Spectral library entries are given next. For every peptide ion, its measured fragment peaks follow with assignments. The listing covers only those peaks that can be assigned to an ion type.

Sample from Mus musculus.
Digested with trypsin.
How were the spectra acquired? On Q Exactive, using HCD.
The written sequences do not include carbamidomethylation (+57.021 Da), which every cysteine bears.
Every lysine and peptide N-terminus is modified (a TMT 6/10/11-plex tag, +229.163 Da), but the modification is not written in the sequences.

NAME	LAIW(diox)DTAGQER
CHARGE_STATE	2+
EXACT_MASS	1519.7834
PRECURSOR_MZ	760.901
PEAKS
101.071,25 [imm. Q];
102.056,14 [imm. E];
112.087,44 [imm. R-NH3];
157.109,15 [y1-H2O];
158.093,93 [y1-NH3];
173.092,20 [internal TA];
175.119,338 [y1];
186.088,50 [internal GQ];
230.171,999 [intact tag];
287.136,58 [y2-NH3];
304.162,29 [y2];
315.130,20 [internal GQE];
315.260,269 [a1];
334.104,21 [internal W(diox)D];
343.255,393 [b1];
358.172,15 [internal TAGQ];
386.297,58 [a2];
414.292,383 [b2];
432.222,17 [y3];
447.188,16 [internal IW(diox)D];
472.216,36 [y4-NH3];
489.242,47 [y4];
499.381,40 [a3];
527.377,170 [b3];
543.252,15 [y5-NH3];
560.279,43 [y5];
643.316,30 [y6-H2O];
644.304,16 [y6-NH3];
661.327,517 [y6];
717.452,19 [a4];
745.445,62 [b4];
752.393,14 [p-NH3²⁺];
776.355,29 [y7];
860.472,238 [b5];
943.512,23 [b6-H2O];
961.520,65 [b6];
977.397,151 [y8-NH3];
994.423,39 [y8];
1032.561,26 [b7];
1089.584,29 [b8];
1107.504,32 [y9];
1108.510,33 [y9 13C];
1178.545,119 [y10]
How sure: very likely, 90%